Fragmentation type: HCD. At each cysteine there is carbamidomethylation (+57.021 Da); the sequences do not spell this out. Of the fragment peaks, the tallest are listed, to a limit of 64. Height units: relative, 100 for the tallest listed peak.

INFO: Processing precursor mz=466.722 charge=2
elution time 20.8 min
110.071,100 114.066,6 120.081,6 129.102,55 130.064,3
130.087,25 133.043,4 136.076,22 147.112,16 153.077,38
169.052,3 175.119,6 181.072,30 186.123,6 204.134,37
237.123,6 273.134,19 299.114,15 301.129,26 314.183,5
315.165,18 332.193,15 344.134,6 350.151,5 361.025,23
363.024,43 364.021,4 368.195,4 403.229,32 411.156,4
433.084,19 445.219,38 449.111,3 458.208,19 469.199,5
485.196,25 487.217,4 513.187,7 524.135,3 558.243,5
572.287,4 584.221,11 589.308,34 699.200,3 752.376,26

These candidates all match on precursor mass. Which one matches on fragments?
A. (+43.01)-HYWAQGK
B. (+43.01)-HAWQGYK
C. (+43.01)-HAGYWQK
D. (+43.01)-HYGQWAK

Candidate A: (+43.01)-HYWAQGK.

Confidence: almost certain, 99%
Fragment matches: 110.071 -> imm. H | 129.102 -> y1-H2O | 130.087 -> y1-NH3 | 136.076 -> imm. Y | 147.112 -> y1 | 153.077 -> a1 | 181.072 -> b1 | 186.123 -> y2-H2O | 204.134 -> y2 | 301.129 -> b4++ | 314.183 -> y3-H2O | 315.165 -> y3-NH3 | 332.193 -> y3 | 344.134 -> b2 | 350.151 -> internal YW | 403.229 -> y4 | 458.208 -> precursor-NH3++ | 572.287 -> y5-NH3 | 589.308 -> y5 | 752.376 -> y6